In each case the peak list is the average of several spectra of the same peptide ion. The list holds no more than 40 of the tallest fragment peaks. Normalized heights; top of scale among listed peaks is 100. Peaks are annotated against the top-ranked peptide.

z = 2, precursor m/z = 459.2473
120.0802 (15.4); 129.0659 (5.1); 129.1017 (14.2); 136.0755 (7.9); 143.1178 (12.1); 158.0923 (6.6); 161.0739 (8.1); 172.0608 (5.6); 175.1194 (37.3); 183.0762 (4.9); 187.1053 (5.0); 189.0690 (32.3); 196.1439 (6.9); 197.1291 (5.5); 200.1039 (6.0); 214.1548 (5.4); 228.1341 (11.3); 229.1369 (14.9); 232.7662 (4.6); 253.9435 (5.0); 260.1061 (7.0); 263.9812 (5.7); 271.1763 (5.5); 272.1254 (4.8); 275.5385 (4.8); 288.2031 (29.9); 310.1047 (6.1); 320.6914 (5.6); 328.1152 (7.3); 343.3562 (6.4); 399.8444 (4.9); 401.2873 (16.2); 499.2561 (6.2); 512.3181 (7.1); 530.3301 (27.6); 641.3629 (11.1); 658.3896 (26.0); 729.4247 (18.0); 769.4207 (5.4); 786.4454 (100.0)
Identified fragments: 175.1194 is y1 +R, 288.2031 is y2 +L, 401.2873 is y3 +L, 530.3301 is y4 +E, 658.3896 is y5 +Q, 729.4247 is y6 +A, 786.4454 is y7 +G, 189.0690 is b2 +MG, 260.1061 is b3 +A, 158.0923 is y1-NH3, 271.1763 is y2-NH3, 512.3181 is y4-H2O, 641.3629 is y5-NH3, 320.6914 is y5-H2O^2+, 769.4207 is y7-NH3, 161.0739 is a2, 129.0659 is int GA, 200.1039 is int AQ
Best match: MGAQELLR
Confidence: 99%
Mods: none | Theoretical neutral mass: 916.4800 Da | Share of listed intensity explained: 68% | Cleavages seen: 7 of 7

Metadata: Sample from Homo sapiens. The fragmentation method was HCD.